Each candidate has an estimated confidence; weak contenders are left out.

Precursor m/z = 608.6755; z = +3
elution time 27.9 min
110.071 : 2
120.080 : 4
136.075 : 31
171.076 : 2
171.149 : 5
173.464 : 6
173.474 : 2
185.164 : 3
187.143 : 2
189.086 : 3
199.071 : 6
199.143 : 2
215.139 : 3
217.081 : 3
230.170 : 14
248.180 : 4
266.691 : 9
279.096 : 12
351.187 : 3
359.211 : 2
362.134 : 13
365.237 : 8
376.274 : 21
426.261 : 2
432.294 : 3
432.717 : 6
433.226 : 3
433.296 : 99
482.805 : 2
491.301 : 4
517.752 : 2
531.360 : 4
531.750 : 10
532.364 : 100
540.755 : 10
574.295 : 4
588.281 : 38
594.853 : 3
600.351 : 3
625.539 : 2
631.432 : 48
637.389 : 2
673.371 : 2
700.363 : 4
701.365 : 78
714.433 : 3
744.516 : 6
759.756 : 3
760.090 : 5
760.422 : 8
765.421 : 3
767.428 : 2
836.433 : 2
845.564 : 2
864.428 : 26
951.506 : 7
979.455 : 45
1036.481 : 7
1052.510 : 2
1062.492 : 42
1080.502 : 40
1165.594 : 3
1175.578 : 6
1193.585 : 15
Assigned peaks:
376.274	y1+
433.296	y2+
532.364	y3+
631.432	y4+
744.516	y5+
845.564	y6+
359.211	b1+
588.281	b3+
701.365	b4+
864.428	b5+
979.455	b6+
1080.502	b7+
1193.585	b8+
1062.492	b7-H2O+
1175.578	b8-H2O+
673.371	a4+
836.433	a5+
1052.510	a7+
1165.594	a8+
171.149	internal VV-CO
187.143	internal TL-CO
189.086	internal DT-CO
199.071	internal DT-H2O
199.143	internal VV
215.139	internal TL
217.081	internal DT
279.096	internal YD
136.075	immonium Y
230.170	tag ion
Peptide: (tmt)-ENDLYDTLVVGK(tmt) [very high]
PTMs: a TMT 6/10/11-plex tag on the N-terminus and a TMT 6/10/11-plex tag on K12
Formula: C76[13C]8H136N16[15N]2O26
Monoisotopic mass: 1823.0082 Da
Mass error: -1.9 ppm
Bond coverage: 10 of 11
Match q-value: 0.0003
Protein match: Clathrin heavy chain (CTHT_0072960, G0SHQ1)
Position in protein: 904-915
Protein's organism: Chaetomium thermophilum

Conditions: Species: Thermochaetoides thermophila. Recorded for this sample: strain: CGMCC 3.17990; material: mycelium; medium: CCM medium; time: 3 days growth; temperature: 30, 50 and 55 °C mixed in one TMT set; fraction: 13. Proteins were cut into peptides with trypsin. Recorded with HCD fragmentation (instrument: Q Exactive Plus).